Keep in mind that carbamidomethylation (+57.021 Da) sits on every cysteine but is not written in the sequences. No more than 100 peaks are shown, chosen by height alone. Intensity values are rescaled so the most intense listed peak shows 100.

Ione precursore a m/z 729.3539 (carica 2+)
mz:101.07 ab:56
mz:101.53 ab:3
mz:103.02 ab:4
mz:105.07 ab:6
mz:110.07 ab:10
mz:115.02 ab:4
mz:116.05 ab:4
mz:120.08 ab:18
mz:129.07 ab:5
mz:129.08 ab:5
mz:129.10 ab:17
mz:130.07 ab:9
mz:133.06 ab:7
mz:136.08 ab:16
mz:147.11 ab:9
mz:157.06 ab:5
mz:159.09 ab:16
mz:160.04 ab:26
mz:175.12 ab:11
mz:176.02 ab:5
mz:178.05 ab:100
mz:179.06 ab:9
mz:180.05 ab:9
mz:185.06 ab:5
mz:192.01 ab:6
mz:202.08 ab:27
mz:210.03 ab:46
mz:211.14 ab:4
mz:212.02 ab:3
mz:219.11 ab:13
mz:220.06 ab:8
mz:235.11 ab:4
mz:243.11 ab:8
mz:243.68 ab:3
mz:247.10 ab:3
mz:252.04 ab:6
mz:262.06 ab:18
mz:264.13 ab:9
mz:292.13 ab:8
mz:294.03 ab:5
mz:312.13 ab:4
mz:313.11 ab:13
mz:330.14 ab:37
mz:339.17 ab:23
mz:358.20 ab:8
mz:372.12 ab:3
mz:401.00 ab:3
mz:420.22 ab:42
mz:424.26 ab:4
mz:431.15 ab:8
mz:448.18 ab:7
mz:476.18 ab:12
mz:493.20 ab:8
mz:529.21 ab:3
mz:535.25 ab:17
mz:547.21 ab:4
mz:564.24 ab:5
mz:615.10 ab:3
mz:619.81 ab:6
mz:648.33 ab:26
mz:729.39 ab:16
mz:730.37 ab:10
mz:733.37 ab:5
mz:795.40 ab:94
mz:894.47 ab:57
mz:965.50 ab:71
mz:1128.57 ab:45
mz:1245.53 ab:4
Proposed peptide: SNQYAVFIDSTGR
Estimated confidence: 99%
Other possibilities: -
Molecular formula: C63H96N18O22
Monoisotopic mass: 1456.6947 Da
Error: -1.0 ppm
Matched intensity: 56%
Bonds covered: 9 of 12
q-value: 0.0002
Precursor neutral mass: 1456.693 Da
Identified fragments: 101.07 (imm. Q) | 120.08 (imm. F) | 136.08 (imm. Y) | 175.12 (y1) | 185.06 (b2-NH3) | 202.08 (b2) | 235.11 (int YA) | 243.11 (int NQ) | 264.13 (int QY-CO) | 292.13 (int QY) | 312.13 (b3-H2O) | 313.11 (b3-NH3) | 330.14 (b3) | 420.22 (y4) | 476.18 (b4-NH3) | 493.20 (b4) | 535.25 (y5) | 547.21 (b5-NH3) | 564.24 (b5) | 619.81 (y11-H2O 2+) | 648.33 (y6) | 795.40 (y7) | 894.47 (y8) | 965.50 (y9) | 1128.57 (y10)

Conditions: Digestion enzyme: trypsin. Data acquired on Orbitrap Fusion. Where isotope peaks gave a fragment's charge, it was converted to its singly charged m/z.